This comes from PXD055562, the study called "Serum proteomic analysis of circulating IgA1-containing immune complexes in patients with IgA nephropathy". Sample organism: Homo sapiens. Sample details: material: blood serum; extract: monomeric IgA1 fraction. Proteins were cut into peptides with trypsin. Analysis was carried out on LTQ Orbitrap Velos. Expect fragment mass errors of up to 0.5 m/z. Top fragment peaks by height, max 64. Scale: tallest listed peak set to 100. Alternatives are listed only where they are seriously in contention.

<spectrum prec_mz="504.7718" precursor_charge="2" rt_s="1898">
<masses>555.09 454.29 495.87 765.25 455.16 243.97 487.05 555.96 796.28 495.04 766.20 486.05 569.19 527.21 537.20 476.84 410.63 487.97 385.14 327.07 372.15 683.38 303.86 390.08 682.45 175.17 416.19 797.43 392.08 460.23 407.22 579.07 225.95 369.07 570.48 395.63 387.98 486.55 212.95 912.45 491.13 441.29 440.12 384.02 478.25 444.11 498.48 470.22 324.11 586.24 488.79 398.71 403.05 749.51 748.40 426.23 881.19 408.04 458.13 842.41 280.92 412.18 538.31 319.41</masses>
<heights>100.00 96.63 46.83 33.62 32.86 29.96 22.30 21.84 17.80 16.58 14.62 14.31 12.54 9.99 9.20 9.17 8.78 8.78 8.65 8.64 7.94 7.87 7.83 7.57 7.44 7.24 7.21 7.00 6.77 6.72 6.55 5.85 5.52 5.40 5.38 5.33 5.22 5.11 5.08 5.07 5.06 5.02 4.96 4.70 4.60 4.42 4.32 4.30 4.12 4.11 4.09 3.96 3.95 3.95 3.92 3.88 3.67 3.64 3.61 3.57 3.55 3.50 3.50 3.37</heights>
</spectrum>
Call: PDNLDPIPK (confidence 99%)
PTMs: none
Formula: C45H73N11O15
Monoisotopic mass: 1007.5288 Da
Precursor mass error: +0.3 ppm
Cleavages seen: 5 of 8
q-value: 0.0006
From protein: Inter-alpha-trypsin inhibitor heavy chain H2 (ITIH2, P19823)
Protein positions: 301-309
Organism: Homo sapiens
Precursor neutral mass: 1007.529 Da
Specificity: one end was not made by the enzyme
Order not shown by the fragments: P1-D2, P6-I7, P8-K9
Labelled peaks: 555.09 [b5+], 454.29 [y4+], 495.87 [p-H2O++], 765.25 [b7+], 455.16 [y4+ isotope], 243.97 [y2+], 555.96 [b5+ isotope], 796.28 [y7+], 766.20 [b7+ isotope], 569.19 [y5+], 527.21 [a5+], 537.20 [b5-H2O+], 327.07 [b3+], 797.43 [y7+ isotope], 212.95 [b2+], 440.12 [b4+], 538.31 [b5-H2O+ isotope]